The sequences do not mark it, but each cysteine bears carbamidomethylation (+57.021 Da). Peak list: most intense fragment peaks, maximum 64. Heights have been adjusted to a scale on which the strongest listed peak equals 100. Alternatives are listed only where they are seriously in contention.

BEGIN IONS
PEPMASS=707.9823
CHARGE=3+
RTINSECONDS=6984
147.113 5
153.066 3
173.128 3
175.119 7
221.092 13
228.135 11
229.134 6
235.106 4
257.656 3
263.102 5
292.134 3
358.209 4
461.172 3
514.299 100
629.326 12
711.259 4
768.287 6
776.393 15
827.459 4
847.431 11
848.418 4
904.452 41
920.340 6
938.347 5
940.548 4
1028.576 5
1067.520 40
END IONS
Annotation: 175.12 y(1) | 221.09 int(YG) | 235.11 int(FD-CO) | 257.66 y(4)++ | 263.10 int(FD) | 514.30 y(4) | 629.33 y(5) | 711.26 b(6) | 768.29 b(7) | 776.39 y(6) | 847.43 y(7) | 904.45 y(8) | 938.35 b(9)-H2O | 1067.52 y(9)
Top candidate: FACCTAGSTVYGAFDPLER
Reliability: near certain, 99%
Modified residues: only the fixed ones
Elemental formula: C92H136N24O30S2
Error: -2.1 ppm
Explained intensity: 81%
Protein's organism: Caenorhabditis elegans
Cleavage: one end was not made by the enzyme
Order not fixed by the main ion series: F1-A6, S8-V10, P16-E18

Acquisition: Sample source (organism): Caenorhabditis elegans. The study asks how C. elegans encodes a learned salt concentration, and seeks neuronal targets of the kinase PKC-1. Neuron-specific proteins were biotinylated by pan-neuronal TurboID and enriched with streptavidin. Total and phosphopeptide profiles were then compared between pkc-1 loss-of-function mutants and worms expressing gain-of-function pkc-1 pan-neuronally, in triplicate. The sample: material: whole animals, neuronal proteins labelled by TurboID; genotype: pan-neuronal pkc-1(A160E) gain of function; pan-neuronal TurboID; time: young adult; extract: streptavidin-enriched proteins, total peptides. Protease for the digest: trypsin. Fragmentation by HCD; spectra measured on Q Exactive HF.